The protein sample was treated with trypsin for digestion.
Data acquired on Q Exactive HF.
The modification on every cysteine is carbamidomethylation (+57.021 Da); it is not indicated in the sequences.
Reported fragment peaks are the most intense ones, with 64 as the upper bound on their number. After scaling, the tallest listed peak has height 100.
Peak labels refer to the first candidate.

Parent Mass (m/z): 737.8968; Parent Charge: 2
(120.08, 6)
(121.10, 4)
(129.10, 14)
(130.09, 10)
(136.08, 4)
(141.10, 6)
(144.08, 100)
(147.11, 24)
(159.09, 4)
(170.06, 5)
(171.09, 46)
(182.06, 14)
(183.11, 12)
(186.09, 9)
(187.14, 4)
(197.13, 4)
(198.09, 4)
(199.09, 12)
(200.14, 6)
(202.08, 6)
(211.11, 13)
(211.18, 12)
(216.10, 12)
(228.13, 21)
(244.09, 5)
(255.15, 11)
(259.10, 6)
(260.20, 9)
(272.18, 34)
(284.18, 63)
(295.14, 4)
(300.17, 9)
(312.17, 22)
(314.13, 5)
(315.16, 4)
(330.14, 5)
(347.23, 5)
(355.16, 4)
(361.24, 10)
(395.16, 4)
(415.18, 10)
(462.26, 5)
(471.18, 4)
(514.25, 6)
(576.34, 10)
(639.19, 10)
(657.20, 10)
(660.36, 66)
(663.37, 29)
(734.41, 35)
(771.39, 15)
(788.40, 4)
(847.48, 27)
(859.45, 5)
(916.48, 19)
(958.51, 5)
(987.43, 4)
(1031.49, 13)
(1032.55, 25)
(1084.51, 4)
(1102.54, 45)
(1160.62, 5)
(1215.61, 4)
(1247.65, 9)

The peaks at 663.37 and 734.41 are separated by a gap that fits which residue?
The residue mass of alanine (A) is 71.04, which matches the gap of 71.04.

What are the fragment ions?
147.11  y1 +K
260.20  y2 +L
361.24  y3 +T
576.34  y6 +GSA
663.37  y7 +S
734.41  y8 +A
847.48  y9 +L
1032.55  y11 +GQ
1160.62  y13 +GA
1247.65  y14 +S
228.13  b2 +LN
315.16  b3 +S
1215.61  b14
129.10  y1-H2O
130.09  y1-NH3
958.51  y10-NH3
211.11  b2-NH3
355.16  b4-NH3
200.14  a2
186.09  int(GAG)
198.09  int(SGA-H2O)
216.10  int(SGA)
259.10  int(NSG)
330.14  int(NSGA)

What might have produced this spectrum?
LNSGAGQLASGSATLK (99%)

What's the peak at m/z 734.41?
m/z 734.41 is y8: the last 8 residues (ASGSATLK), charge 1+.

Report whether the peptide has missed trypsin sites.
Zero missed sites.

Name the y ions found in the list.
y1, y2, y3, y6, y7, y8, y9, y11, y13 and y14.

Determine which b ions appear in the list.
b2, b3 and b14.